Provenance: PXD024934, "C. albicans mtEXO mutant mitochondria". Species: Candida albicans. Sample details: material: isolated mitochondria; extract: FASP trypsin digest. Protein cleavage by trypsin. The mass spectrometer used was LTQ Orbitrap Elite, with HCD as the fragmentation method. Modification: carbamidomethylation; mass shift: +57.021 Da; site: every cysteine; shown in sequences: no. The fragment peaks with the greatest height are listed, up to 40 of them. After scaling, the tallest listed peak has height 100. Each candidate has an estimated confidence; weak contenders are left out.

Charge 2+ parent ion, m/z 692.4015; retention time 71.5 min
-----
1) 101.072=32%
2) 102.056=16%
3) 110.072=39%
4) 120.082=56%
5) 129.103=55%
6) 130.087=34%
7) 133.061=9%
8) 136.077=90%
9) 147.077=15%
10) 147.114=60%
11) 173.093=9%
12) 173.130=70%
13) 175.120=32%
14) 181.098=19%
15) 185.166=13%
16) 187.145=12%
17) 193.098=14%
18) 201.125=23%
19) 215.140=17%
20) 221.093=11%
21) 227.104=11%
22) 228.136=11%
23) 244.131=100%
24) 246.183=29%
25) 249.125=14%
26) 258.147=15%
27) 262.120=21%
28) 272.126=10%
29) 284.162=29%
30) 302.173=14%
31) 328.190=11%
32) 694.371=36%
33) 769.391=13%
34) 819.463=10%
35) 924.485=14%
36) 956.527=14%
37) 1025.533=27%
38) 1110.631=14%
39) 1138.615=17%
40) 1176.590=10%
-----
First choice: AEIRPEVETIVK (85%)
Modified residues: none
Chemical formula: C61H106N16O20
Calculated mass: 1382.7769 Da
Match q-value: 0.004
Protein: Elf1p (ELF1, A0A1D8PTY4)
Residues: 157-168
Neutral mass: 1382.788 Da
Specificity: one end was not made by the enzyme
Fragment assignments: {"y1": 147.114, "y2": 246.183, "b8": 924.485, "b9": 1025.533, "b10": 1138.615, "y1-H2O": 129.103, "y1-NH3": 130.087, "a2": 173.093, "immonium E": 102.056}